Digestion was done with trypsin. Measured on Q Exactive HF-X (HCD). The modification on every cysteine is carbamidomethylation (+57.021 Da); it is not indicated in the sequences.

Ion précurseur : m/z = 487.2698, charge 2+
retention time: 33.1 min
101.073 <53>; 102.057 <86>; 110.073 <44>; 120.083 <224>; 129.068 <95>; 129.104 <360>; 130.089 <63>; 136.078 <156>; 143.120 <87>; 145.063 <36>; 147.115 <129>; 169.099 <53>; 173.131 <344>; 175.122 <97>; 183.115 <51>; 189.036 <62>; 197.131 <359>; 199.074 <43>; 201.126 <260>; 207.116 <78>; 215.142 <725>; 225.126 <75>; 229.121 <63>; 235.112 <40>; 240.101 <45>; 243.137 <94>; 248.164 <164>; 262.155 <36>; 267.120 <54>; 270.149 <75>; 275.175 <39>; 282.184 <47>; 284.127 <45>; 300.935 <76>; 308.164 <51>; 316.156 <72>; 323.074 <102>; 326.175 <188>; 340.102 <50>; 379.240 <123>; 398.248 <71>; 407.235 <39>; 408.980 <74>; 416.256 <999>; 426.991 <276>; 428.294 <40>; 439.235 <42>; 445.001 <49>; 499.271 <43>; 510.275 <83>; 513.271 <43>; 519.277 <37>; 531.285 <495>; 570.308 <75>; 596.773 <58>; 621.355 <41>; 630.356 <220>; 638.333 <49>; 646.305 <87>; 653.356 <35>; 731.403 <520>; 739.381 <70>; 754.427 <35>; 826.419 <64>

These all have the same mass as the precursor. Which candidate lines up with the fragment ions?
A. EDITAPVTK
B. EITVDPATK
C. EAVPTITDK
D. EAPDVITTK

The answer is B, EITVDPATK.

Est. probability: 99%
Interpreted peaks: 102.06: a1; 129.10: y1-H2O; 130.09: y1-NH3; 147.12: y1; 169.10: int(PA); 173.13: int(TV-CO); 183.12: int(TV-H2O); 201.13: int(TV); 215.14: a2; 225.13: b2-H2O; 243.14: b2; 248.16: y2; 270.15: int(PAT); 284.13: int(DPA); 316.16: int(TVD); 326.18: b3-H2O; 398.25: y4-H2O; 416.26: y4; 513.27: y5-H2O; 531.29: y5; 630.36: y6; 731.40: y7